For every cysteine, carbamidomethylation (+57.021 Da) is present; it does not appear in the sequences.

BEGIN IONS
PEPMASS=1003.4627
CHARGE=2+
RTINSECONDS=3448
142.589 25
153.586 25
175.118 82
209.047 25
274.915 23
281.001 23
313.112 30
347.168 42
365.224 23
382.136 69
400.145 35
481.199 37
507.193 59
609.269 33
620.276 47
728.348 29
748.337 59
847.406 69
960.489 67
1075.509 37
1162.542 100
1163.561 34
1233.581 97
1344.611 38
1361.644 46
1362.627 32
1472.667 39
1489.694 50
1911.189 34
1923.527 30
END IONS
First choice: EGSGSVQQASDIVQLCGDR
Assignment confidence: 0.99
Alternatives: none in contention
Mods: only the fixed ones; Molecular formula: C79H132N26O33S; Mass error: -3.1 ppm; Share of listed intensity explained: 67%; Bonds covered: 12 of 18; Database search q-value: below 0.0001; Residues the ladder does not order: E1-V6, G17-D18
Identified fragments:
175.118: y1
313.112: b4-H2O
347.168: y3
400.145: b5-H2O
507.193: y4
620.276: y5
748.337: y6
847.406: y7
960.489: y8
1075.509: y9
1162.542: y10
1233.581: y11
1344.611: y12-NH3
1361.644: y12
1472.667: y13-NH3
1489.694: y13

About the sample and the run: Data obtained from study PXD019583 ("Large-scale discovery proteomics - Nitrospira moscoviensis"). Organism of origin: Nitrospira moscoviensis. The sample: run type: fraction series; strain: M-1; genome: NZ_CP011801.1; material: cells; medium: NOB mineral salts medium with nitrite; setting: membrane bioreactor, steady state; extract: soluble protein fraction, high pH reversed-phase fractionated; fraction: high pH fraction 8. Digestion enzyme: trypsin. Instrument: Q Exactive.